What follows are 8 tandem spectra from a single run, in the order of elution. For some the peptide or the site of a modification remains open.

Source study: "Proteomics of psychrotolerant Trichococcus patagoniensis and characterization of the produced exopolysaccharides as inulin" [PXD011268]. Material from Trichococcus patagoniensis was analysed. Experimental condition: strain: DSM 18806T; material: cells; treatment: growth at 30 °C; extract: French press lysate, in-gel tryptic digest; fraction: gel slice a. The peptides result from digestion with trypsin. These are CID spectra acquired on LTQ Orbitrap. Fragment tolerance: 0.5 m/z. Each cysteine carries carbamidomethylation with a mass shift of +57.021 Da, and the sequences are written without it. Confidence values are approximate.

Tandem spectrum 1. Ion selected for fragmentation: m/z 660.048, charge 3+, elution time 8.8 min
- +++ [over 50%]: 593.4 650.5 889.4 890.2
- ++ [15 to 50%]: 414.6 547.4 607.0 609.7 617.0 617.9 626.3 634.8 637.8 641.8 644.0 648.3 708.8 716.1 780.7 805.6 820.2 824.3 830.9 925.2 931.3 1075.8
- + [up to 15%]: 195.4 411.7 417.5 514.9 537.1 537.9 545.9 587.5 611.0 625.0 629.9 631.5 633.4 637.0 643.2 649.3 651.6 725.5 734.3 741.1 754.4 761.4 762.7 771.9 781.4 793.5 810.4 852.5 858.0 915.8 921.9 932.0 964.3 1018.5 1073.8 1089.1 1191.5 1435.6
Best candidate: unassigned

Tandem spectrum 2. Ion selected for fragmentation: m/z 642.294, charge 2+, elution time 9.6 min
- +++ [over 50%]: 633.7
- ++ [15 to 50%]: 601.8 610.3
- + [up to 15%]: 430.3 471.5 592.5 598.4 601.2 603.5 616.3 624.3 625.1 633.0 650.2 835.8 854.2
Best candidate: QYNM[Oxidation]DADRVR - uncertain, 60% or none of these - uncertain, 40%
Interpreted peaks:
430.3 y3
616.3 y5
650.2 b5-H2O
854.2 b7

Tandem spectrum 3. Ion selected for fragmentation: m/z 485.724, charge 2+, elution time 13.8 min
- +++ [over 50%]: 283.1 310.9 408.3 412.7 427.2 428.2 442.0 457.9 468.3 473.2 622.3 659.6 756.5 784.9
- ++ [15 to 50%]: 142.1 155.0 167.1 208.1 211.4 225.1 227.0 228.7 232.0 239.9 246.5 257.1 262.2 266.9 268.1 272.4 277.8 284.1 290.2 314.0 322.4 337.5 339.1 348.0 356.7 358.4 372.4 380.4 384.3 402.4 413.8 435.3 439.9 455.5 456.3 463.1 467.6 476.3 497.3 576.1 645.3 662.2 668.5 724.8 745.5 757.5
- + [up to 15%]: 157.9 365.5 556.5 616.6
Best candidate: no peptide assigned

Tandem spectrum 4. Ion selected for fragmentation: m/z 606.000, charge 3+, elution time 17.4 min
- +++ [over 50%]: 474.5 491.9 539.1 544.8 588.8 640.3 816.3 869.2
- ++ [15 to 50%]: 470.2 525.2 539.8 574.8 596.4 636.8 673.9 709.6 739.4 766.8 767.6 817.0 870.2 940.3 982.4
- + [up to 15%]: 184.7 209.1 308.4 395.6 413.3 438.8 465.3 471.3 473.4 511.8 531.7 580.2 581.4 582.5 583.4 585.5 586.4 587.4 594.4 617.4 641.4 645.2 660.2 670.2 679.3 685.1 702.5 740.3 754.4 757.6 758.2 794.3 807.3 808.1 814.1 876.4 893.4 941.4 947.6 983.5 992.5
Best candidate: AIVDKQVDAHVGIGHTR - secure, 99%
Interpreted peaks:
413.3 y3
438.8 y8++
465.3 y9-H2O++
470.2 y4
471.3 y4 isotope
473.4 y13+++
474.5 y9++
511.8 y14+++
531.7 y10++
544.8 y15+++
581.4 y11++
582.5 y16+++
588.8 b11++
617.4 b12++
636.8 y12-NH3++ or y12-H2O++
640.3 y6
641.4 y6 isotope
645.2 y12++
673.9 b13++
702.5 b14++
709.6 y13++
739.4 y7
740.3 y7 isotope
754.4 b7
766.8 y14++
816.3 y15++
876.4 y8
947.6 y9

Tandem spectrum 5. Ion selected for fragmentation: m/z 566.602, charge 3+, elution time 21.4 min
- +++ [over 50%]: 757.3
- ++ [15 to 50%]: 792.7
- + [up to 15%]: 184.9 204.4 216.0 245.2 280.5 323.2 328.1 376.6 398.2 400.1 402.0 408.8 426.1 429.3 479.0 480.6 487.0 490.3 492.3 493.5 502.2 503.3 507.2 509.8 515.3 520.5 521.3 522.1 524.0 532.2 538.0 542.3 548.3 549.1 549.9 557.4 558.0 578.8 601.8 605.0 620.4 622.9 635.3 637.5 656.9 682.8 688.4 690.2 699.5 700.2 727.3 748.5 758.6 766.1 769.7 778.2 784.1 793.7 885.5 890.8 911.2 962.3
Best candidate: IADEINNMAAQAHDGK - secure, 99%
Interpreted peaks:
542.3 b5
578.8 y11++
635.3 y12++
757.3 y14++
792.7 y15++

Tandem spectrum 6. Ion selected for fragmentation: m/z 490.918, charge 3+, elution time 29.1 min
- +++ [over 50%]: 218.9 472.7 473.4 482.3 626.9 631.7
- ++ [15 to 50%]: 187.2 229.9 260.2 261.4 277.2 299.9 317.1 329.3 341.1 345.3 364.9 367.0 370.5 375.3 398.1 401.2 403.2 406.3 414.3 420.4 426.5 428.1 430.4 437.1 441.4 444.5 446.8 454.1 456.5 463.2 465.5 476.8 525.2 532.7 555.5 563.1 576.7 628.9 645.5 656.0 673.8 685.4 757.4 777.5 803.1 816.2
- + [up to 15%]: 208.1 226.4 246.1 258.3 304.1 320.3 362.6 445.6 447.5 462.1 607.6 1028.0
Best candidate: unidentified

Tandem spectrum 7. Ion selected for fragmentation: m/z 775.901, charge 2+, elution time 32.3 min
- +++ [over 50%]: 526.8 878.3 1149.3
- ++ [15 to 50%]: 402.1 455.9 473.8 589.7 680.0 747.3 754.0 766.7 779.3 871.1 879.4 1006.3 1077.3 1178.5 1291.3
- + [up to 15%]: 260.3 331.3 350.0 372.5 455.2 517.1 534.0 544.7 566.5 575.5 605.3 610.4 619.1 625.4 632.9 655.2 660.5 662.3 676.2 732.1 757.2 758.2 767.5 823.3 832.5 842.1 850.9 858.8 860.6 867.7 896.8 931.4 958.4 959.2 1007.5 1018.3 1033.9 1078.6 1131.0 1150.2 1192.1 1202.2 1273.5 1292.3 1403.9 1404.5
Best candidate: no peptide assigned

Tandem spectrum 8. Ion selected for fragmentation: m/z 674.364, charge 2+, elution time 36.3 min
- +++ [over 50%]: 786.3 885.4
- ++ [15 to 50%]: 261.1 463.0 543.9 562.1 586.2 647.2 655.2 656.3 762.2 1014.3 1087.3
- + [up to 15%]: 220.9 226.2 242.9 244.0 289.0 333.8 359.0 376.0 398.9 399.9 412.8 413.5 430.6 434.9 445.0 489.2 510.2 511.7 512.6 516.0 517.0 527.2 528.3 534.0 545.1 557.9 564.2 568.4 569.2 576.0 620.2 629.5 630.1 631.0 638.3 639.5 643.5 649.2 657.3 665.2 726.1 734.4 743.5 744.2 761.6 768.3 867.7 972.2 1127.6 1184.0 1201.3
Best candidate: YGLEVLSPIDNK - secure, 99%
Interpreted peaks:
220.9 b2
242.9 y2-H2O
261.1 y2
333.8 b3
359.0 y3-NH3
376.0 y3
445.0 b4-H2O
463.0 b4
489.2 y4
534.0 a5
543.9 b5-H2O
545.1 b5-H2O isotope
562.1 b5
564.2 y10++
569.2 y5-NH3
586.2 y5
647.2 a6
665.2 parent-H2O++
744.2 b7-H2O
762.2 b7
768.3 y7-H2O
786.3 y7
885.4 y8
972.2 b9
1014.3 y9
1087.3 b10
1127.6 y10
1201.3 b11